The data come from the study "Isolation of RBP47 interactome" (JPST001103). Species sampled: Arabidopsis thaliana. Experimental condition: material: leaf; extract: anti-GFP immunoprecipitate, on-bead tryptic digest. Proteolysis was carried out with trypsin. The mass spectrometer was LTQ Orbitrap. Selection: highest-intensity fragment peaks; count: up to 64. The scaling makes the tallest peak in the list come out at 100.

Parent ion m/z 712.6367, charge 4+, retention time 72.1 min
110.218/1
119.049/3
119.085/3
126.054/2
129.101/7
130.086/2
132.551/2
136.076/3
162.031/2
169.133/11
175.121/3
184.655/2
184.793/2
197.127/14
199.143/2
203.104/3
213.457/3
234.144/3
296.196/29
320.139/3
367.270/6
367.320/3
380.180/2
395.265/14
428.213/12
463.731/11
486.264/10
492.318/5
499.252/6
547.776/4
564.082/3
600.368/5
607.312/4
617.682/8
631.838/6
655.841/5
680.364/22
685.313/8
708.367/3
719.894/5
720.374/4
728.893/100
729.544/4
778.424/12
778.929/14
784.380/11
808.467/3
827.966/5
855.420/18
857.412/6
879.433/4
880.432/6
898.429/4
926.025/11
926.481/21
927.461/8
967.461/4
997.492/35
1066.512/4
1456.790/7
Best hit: KPEDGSAVAAAPVVVPPPVEEAHPVEKK
Probability correct: 0.90
Calculated monoisotopic mass: 2846.5178 Da | Matched intensity: 77% | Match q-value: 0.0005 | Protein match: Dehydrin ERD14 (ERD14, P42763) | Location: 131-158 | Organism: Arabidopsis thaliana | Neutral mass: 2846.518 Da | Order not shown by the fragments: K1-A7, P18-E21, A22-H23, P24-K28
Matched peaks: y1-H2O = 129.101 | y1-NH3 = 130.086 | int(PV-CO) = 169.133 | int(PV) = 197.127 | int(VV) = 199.143 | int(PVV) = 296.196 | int(PVVV) = 395.265 | b9^2 = 428.213 | b10^2 = 463.731 | y13^3 = 486.264 | int(PVVVP) = 492.318 | b11^2 = 499.252 | b12^2 = 547.776 | y5 = 600.368 | y17^3 = 617.682 | y11^2 = 631.838 | y12^2 = 680.364 | b7 = 685.313 | y13-H2O^2 = 719.894 | y13-NH3^2 = 720.374 | y13^2 = 728.893 | y14^2 = 778.424 | y14^2 13C = 778.929 | b8 = 784.380 | y7 = 808.467 | y15^2 = 827.966 | b9 = 855.420 | y17^2 = 926.025 | b11 = 997.492 | y13 = 1456.790